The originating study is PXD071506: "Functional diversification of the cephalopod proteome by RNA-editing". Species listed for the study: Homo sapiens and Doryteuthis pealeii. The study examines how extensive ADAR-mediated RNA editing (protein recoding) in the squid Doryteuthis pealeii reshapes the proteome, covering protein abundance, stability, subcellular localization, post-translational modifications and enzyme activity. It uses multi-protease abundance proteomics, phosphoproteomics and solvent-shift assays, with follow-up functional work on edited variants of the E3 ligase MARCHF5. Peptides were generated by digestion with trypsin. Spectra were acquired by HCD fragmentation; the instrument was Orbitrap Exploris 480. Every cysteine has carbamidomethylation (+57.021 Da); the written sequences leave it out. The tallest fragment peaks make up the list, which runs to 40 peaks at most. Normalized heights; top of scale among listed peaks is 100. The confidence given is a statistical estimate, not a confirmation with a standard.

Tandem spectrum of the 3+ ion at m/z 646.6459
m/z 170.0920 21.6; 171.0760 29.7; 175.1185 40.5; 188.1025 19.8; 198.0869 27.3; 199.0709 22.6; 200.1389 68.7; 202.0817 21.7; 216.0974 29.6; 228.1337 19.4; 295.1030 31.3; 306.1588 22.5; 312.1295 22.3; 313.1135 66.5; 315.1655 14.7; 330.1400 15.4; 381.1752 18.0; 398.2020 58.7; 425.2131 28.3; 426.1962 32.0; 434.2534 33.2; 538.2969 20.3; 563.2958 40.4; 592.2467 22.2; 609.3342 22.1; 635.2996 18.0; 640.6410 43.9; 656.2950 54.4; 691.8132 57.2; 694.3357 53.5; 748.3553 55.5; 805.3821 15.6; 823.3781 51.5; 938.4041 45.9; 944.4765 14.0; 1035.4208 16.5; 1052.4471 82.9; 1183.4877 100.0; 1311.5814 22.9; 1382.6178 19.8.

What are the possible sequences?
QSNILAKMNDEMEKMR (almost certain, 99%)

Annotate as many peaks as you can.
y1 (175.1185); y2 (306.1588); y3 (434.2534); y4 (563.2958); y5 (694.3357); y6 (823.3781); y7 (938.4041); y8 (1052.4471); y9 (1183.4877); y9 2+ (592.2467); y10 (1311.5814); y10 2+ (656.2950); y11 (1382.6178); y11 2+ (691.8132); y12 2+ (748.3553); b2 (216.0974); b3 (330.1400); y8-NH3 (1035.4208); b2-H2O (198.0869); b2-NH3 (199.0709); b3-H2O (312.1295); b3-NH3 (313.1135); b4-H2O (425.2131); b4-NH3 (426.1962); b5-H2O (538.2969); b6-H2O (609.3342); a2 (188.1025); p-H2O 3+ (640.6410); AK internal (200.1389); SN internal (202.0817); NI internal (228.1337); SNI internal (315.1655)